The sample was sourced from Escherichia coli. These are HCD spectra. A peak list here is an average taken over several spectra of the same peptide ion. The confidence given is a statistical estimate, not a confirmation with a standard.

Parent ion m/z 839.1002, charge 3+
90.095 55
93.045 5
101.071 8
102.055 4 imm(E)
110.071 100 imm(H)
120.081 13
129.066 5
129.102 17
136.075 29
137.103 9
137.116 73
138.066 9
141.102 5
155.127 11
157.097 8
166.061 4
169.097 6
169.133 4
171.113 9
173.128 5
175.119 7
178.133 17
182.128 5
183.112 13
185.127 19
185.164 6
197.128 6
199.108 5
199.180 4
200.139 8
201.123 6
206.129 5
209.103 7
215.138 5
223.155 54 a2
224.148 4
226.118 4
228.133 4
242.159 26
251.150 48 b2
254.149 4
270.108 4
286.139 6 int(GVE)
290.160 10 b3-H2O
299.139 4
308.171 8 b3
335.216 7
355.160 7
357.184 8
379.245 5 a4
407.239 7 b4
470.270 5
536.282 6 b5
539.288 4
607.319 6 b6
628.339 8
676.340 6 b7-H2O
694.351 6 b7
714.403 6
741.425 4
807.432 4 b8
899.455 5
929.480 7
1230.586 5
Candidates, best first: {"HLGVEASLK(+15.99)PTKWDGMLASLDSK(+15.99)": "good, 90%"}
Share of listed intensity explained: 35% | Bonds covered: 7 of 22 | Organism: Escherichia coli | Order not fixed by the main ion series: H1-L2, K9-K23